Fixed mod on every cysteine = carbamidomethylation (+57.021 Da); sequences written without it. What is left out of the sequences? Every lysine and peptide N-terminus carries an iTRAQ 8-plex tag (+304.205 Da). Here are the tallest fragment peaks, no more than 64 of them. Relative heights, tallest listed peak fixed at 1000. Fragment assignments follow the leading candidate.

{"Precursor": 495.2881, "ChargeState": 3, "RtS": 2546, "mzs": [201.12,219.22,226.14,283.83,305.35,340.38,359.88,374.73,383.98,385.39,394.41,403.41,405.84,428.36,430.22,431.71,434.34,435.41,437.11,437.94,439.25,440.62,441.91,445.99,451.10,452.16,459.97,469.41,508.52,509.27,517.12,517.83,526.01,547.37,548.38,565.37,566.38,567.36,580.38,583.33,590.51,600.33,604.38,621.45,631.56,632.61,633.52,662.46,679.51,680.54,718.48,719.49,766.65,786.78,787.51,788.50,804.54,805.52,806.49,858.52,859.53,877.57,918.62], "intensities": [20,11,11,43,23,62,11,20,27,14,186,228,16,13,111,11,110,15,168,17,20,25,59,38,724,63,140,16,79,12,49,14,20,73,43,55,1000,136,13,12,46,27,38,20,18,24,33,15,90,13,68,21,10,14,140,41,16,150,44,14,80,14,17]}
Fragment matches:
ion	m/z
y2++	283.83
y3++	340.38
y4++	383.98
b5-H2O++	394.41
b5++	403.41
b1	434.34
b1 M+1	435.41
b6-H2O++	451.10
b6++	459.97
b7-H2O++	508.52
b2	547.37
y2	566.38
y2 M+1	567.36
b3	604.38
y3	679.51
y3 M+1	680.54
b4	718.48
b4 M+1	719.49
b5-H2O	787.51
b5	805.52
b5 M+1	806.49
b6	918.62
Best hit: ELGNSLDK
Match probability: 0.99
Modified residues: only the fixed ones
Molecular formula: C50[13C]14H110N16[15N]2O21
Calculated monoisotopic mass: 1482.8503 Da
Bonds covered: 6 of 7
Source protein: U4/U6 small nuclear ribonucleoprotein Prp31 (Prpf31, A6KS26)
Location: 141-148
Precursor neutral mass: 1482.842 Da
Order not fixed by the main ion series: D7-K8

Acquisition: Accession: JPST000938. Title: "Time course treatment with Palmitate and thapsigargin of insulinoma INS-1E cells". Source species: Rattus rattus. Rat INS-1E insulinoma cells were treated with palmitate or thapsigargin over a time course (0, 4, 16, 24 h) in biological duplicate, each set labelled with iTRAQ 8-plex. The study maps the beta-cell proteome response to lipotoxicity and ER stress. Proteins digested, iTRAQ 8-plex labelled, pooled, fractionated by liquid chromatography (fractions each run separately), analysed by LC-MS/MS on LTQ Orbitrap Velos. For digestion, trypsin was used. MS/MS on LTQ Orbitrap Velos, fragmentation by CID. The fragment scans are low resolution (about ±0.5 m/z).